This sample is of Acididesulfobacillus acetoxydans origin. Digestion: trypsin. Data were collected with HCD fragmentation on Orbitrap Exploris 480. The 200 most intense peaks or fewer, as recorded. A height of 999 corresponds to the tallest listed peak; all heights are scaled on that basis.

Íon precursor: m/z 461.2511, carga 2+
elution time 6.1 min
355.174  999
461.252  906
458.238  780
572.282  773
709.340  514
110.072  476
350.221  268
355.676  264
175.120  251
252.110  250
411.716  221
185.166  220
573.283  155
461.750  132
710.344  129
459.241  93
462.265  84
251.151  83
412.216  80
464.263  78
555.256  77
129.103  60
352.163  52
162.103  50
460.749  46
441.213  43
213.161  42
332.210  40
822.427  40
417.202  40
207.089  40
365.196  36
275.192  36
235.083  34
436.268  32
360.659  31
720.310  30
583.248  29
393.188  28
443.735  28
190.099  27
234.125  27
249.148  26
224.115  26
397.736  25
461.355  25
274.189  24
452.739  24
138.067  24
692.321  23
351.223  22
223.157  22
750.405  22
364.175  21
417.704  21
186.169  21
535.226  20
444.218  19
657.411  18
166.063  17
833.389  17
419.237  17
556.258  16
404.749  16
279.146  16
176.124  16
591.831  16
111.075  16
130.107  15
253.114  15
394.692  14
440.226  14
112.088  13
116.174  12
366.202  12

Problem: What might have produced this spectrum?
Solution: VLHNPADR
Confidence in the match: 99%

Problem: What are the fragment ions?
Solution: 110.072 immonium H, 111.075 immonium H iso1, 112.088 immonium R-NH3, 175.120 y1, 176.124 y1 iso1, 185.166 a2, 186.169 a2 iso1, 213.161 b2, 223.157 int. LH-CO, 224.115 int. HN-CO, 251.151 int. LH, 252.110 int. HN, 253.114 int. HN iso1, 332.210 b3-H2O, 350.221 b3, 351.223 b3 iso1, 355.174 y6^2, 355.676 y6^2 iso1, 365.196 int. LHN, 366.202 int. LHN iso1, 411.716 y7^2, 412.216 y7^2 iso1, 436.268 a4, 440.226 y4-H2O, 441.213 y4-NH3, 452.739 p-NH3^2, 458.238 y4, 459.241 y4 iso1, 461.252 p^2, 461.750 p^2 iso1, 464.263 b4, 555.256 y5-NH3, 556.258 y5-NH3 iso1, 572.282 y5, 573.283 y5 iso1, 692.321 y6-NH3, 709.340 y6, 710.344 y6 iso1, 822.427 y7

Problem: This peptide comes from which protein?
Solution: ATP-dependent DNA helicase PcrA (DEACI_2843, A0A8S0W4G3), residues 396 to 403.

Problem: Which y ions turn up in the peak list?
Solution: y1, y4, y5, y6 and y7.

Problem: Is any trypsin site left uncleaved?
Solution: None.

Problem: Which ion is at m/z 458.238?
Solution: m/z 458.238 is y4: the last 4 residues (PADR), charge 1+.